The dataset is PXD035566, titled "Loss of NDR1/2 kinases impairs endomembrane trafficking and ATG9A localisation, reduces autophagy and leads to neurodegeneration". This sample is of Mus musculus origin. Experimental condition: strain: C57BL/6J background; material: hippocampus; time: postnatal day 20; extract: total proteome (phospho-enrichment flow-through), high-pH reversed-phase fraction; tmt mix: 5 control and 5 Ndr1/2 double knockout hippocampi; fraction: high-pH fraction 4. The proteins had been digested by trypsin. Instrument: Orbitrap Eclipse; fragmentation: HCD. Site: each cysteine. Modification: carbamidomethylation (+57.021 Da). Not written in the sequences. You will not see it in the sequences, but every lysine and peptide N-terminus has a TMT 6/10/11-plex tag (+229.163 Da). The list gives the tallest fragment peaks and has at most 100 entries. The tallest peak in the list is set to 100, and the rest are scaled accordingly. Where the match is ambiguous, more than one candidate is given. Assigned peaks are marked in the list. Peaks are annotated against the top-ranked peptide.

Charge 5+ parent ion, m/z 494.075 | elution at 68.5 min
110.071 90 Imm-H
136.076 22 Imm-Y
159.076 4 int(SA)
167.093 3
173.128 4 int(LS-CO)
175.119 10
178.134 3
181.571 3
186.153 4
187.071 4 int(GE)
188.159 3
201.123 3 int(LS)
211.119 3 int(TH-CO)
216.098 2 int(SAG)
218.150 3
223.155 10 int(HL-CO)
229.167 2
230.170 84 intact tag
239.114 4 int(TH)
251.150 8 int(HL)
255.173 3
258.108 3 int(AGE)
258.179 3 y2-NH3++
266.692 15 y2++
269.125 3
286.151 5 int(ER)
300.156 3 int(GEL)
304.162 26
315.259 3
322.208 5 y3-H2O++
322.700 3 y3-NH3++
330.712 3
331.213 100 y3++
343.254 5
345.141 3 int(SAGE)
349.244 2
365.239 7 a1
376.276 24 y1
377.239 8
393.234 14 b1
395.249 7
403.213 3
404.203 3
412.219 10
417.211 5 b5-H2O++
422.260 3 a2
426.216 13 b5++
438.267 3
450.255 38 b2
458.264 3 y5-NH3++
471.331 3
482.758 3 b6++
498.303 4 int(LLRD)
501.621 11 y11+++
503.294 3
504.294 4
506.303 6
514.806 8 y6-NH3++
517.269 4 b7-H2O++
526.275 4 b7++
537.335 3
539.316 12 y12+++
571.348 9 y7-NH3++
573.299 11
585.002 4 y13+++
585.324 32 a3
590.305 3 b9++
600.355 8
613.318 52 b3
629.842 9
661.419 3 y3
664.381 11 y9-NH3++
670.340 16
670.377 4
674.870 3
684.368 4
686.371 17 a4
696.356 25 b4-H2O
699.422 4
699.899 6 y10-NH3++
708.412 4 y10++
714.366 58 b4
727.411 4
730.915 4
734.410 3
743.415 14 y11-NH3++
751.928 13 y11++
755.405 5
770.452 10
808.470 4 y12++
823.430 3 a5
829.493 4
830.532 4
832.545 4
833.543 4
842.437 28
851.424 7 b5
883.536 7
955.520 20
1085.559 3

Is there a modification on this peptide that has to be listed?
No, nothing to report.

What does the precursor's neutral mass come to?
2465.339 Da, the result of (m/z minus 1.00728) times 5.

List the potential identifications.
YGYTHLSAGELLRDERK, 99%

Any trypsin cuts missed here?
2 missed: after R13 and R16.